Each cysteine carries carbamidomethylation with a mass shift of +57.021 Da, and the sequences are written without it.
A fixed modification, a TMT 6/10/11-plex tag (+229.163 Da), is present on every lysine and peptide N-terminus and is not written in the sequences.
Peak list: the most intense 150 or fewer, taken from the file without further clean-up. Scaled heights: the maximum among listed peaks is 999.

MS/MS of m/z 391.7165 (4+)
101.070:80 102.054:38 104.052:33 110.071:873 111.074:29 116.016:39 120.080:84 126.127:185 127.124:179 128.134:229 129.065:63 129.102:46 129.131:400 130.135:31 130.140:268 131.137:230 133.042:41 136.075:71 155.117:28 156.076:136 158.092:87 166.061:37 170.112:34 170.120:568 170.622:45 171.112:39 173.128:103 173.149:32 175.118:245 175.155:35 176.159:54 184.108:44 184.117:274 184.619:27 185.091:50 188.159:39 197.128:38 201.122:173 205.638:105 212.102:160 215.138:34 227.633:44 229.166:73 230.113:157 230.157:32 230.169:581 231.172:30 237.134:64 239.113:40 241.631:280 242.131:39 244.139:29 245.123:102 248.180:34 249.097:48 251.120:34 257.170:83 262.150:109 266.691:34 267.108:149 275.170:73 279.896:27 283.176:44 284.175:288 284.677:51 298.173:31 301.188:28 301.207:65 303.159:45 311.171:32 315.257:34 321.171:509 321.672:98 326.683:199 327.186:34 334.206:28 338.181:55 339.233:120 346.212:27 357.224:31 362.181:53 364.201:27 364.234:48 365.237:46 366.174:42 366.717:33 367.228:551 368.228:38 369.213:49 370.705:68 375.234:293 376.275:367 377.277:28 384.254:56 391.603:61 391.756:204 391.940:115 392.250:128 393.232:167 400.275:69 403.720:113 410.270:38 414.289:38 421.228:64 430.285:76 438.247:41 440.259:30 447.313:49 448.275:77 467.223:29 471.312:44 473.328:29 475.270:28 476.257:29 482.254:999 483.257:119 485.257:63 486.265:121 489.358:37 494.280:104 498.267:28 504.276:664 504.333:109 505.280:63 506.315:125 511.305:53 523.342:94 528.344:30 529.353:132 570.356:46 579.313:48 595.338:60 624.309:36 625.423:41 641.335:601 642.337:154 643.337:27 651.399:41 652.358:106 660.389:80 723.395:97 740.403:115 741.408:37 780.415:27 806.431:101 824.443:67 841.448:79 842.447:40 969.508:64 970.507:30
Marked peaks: 101.070 internal GA-CO, 102.054 immonium E, 110.071 immonium H, 111.074 immonium H iso1, 126.127 reporter, 127.124 reporter, 128.134 reporter, 129.065 internal GA, 129.131 reporter, 130.135 reporter, 130.140 reporter, 131.137 reporter, 158.092 y1-NH3, 171.112 internal IG, 173.128 internal TV-CO, 175.118 y1, 184.117 b1++, 184.619 b1++ iso1, 201.122 internal TV, 212.102 internal GAT-H2O, 230.113 internal GAT, 230.169 whole tag, 231.172 whole tag iso1, 237.134 internal VH, 239.113 internal HE-CO, 241.631 b2++, 242.131 b2++ iso1, 244.139 y2-H2O, 245.123 y2-NH3, 249.097 internal HE-H2O, 262.150 y2, 267.108 internal HE, 298.173 b3++, 321.171 y5++, 321.672 y5++ iso1, 326.683 b4++, 327.186 b4++ iso1, 338.181 internal TVH, 339.233 a1, 357.224 y3-H2O, 366.174 internal VHE, 367.228 b1, 368.228 b1 iso1, 370.705 y6++, 375.234 y3, 403.720 b6-H2O++, 421.228 y7++, 467.223 internal TVHE, 476.257 y9-H2O++, 482.254 b2, 483.257 b2 iso1, 485.257 y9++, 486.265 y4-H2O, 504.276 y4, 505.280 y4 iso1, 595.338 b3, 624.309 y5-NH3, 641.335 y5, 642.337 y5 iso1, 643.337 y5 iso2, 652.358 b4, 723.395 b5, 740.403 y6, 741.408 y6 iso1, 806.431 b6-H2O, 824.443 b6, 841.448 y7, 842.447 y7 iso1, 969.508 y9, 970.507 y9 iso1
Putative peptide: HDIGATVHELSR
Estimated probability: 99%
Modifications: only the fixed ones; Molecular formula: C64[13C]4H111N20[15N]O21; Calculated mass: 1562.8368 Da; Mass error: +0.1 ppm; Share of listed intensity explained: 67%; Bonds covered: 11 of 11; Protein's organism: Felis catus; Order taken from the database: none

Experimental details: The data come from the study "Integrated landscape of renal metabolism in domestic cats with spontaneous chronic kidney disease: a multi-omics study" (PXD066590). Sample from Felis catus. The digesting enzyme was trypsin. Acquisition instrument: Orbitrap Fusion Lumos.